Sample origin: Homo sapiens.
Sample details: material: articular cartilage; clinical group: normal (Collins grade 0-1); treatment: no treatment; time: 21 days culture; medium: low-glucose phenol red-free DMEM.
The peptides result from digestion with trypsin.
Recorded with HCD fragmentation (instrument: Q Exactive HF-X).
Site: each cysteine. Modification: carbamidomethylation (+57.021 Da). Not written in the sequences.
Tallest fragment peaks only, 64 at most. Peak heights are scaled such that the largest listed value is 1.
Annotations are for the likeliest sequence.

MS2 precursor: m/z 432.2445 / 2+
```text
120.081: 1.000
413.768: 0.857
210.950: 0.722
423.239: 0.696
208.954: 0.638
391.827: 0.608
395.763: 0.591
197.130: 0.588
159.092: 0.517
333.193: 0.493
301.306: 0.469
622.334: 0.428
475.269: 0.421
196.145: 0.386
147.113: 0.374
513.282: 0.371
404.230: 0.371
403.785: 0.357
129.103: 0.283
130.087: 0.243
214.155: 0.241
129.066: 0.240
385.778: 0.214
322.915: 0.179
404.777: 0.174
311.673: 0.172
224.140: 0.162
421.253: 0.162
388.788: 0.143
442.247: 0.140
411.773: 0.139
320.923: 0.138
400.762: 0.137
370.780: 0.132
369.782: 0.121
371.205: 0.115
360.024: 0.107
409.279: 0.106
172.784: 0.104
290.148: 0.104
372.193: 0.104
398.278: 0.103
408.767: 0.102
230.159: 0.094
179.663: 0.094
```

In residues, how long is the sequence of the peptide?
Residue count: 7.

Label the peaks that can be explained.
* 147.11 = y_1 +K
* 333.19 = y_2 +W
* 404.23 = y_3 +A
* 475.27 = y_4 +A
* 622.33 = y_5 +F
* 311.67 = y_5++
* 129.10 = y_1-H2O
* 130.09 = y_1-NH3
* 224.14 = b_2-H2O
* 371.21 = b_3-H2O
* 372.19 = b_3-NH3
* 442.25 = b_4-H2O
* 513.28 = b_5-H2O
* 214.16 = a_2
* 423.24 = prec-H2O++
* 120.08 = imm. F
* 159.09 = imm. W

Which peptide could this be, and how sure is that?
* QIFAAWK	very likely
* QLFAAWK	long shot
The sequence fits with Ile and with Leu.

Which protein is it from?
Hyaluronan and proteoglycan link protein 1 (HAPLN1, P10915), residues 291 to 297; it is shared, with other genes numbering 2.

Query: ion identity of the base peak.
You are looking at imm. F at m/z 120.081, which corresponds to the immonium ion of phenylalanine.

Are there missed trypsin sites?
Zero.